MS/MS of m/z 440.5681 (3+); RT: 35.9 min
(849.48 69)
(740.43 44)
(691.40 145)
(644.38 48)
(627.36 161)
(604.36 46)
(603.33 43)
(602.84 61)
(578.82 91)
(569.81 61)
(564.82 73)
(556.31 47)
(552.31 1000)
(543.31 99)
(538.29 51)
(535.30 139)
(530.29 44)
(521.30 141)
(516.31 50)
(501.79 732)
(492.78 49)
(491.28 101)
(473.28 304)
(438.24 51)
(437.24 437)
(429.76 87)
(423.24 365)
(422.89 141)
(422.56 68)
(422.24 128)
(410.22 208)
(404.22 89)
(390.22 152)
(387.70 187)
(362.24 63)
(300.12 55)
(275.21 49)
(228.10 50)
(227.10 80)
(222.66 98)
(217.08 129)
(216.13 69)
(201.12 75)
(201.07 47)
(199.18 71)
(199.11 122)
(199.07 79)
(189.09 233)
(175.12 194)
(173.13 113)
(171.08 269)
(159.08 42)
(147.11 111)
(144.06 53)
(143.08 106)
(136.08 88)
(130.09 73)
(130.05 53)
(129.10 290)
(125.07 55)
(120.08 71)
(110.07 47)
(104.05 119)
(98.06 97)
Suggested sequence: N[+0.9840]TTGSTIAEIRR (0.99)
Molecular formula: C53H94N18O21 | Theoretical neutral mass: 1318.6841 Da | Share of listed intensity explained: 38% | Bond coverage: 7 of 11 | Protein match: MYND-type zinc finger-containing chromatin reader ZMYND8 (ZMYND8, Q9ULU4) | Residues: 951-962
Explained peaks: 159.08 -> internal-TG | 175.12 -> y1 | 189.09 -> a2 | 199.07 -> b2-H2O | 217.08 -> b2 | 222.66 -> y3 2+ | 300.12 -> b3-H2O | 429.76 -> y7 2+ | 473.28 -> y8 2+ | 501.79 -> y9 2+ | 543.31 -> y10-H2O 2+ | 552.31 -> y10 2+ | 602.84 -> y11 2+ | 627.36 -> y5-NH3

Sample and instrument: The sample originates from Homo sapiens. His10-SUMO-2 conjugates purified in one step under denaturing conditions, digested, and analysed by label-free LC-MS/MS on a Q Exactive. Sample conditions: strain: U2OS; treatment: hydroxyurea; time: 2 h; extract: His10-SUMO-2 conjugate purification (denaturing). Enzyme: trypsin. Precursors were fragmented using HCD.